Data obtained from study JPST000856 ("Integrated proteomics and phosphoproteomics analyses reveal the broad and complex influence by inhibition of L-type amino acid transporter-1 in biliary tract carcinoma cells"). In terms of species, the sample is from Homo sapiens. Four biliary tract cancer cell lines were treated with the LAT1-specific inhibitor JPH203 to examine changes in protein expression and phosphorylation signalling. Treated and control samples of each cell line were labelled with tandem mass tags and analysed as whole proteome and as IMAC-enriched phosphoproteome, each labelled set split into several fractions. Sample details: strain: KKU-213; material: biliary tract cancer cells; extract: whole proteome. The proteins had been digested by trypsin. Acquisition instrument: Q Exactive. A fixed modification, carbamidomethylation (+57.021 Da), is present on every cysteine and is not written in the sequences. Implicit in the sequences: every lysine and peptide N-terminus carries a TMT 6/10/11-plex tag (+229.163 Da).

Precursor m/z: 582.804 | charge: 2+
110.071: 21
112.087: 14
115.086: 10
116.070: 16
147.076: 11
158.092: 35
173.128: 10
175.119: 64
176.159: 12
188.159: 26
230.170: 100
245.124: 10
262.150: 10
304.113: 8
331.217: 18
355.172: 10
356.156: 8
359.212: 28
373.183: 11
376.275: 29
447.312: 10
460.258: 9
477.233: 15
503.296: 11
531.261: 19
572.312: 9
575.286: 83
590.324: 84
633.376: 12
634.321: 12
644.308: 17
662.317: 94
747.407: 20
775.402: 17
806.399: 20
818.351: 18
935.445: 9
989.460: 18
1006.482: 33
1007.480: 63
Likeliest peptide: ETDSIQSR [99%]
Bonds covered: 7 of 7 | Protein match: Rho-associated protein kinase 2 (ROCK2, O75116) | Precursor neutral mass: 1163.593 Da
Matched peaks:
| m/z | ion |
|---|---|
| 112.087 | immonium R-NH3 |
| 158.092 | y1-NH3 |
| 175.119 | y1 |
| 230.170 | intact tag |
| 245.124 | y2-NH3 |
| 262.150 | y2 |
| 304.113 | internal-TDS |
| 331.217 | a1 |
| 359.212 | b1 |
| 373.183 | y3-NH3 |
| 460.258 | b2 |
| 503.296 | y4 |
| 572.312 | y5-H2O |
| 575.286 | b3 |
| 590.324 | y5 |
| 634.321 | a4 |
| 644.308 | b4-H2O |
| 662.317 | b4 |
| 747.407 | a5 |
| 775.402 | b5 |
| 806.399 | y7 |